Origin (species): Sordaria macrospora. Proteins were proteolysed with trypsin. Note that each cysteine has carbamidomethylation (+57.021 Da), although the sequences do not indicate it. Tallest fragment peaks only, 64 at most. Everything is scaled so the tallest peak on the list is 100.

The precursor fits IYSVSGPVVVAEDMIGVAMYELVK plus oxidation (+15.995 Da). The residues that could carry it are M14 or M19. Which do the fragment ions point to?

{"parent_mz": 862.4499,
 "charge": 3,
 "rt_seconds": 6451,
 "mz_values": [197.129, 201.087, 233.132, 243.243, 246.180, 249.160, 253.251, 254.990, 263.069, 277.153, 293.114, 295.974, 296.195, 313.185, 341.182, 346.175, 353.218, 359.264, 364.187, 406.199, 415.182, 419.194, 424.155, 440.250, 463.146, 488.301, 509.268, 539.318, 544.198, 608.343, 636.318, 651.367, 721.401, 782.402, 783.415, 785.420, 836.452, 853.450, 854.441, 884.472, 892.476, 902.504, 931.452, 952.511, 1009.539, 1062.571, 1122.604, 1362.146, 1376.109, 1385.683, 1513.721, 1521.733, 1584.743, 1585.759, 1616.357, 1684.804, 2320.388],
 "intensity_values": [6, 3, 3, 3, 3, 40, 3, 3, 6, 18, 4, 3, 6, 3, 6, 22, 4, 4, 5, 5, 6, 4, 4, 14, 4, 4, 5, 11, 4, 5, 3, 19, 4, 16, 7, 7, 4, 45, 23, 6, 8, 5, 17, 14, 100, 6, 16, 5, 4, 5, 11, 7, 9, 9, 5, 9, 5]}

Putting the modification on M14 matches y6 at 782.402, y7 at 853.450 and y10 at 1122.604; putting it on M19 does not. The modification sits at M14, so the peptide is IYSVSGPVVVAEDM(ox)IGVAMYELVK.

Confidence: 99%
Marked peaks: 1009.54 y9; 853.45 y7; 249.16 a2; 346.18 b3-H2O; 651.37 y5; 277.15 b2; 1122.60 y10; 782.40 y6; 952.51 y8; 1513.72 y13; 1585.76 y14 M+1; 1584.74 y14; 785.42 b8-H2O; 296.20 int. PVV; 197.13 int. PV; 884.47 b9-H2O; 415.18 int. VAED; 341.18 int. VSGP; 263.07 int. DM(ox); 364.19 b3; 902.50 b9; 406.20 int. YEL; 359.26 y3; 488.30 y4; 463.15 int. AEDM(ox); 353.22 int. GPVV; 293.11 int. YE; 201.09 int. AE; 246.18 y2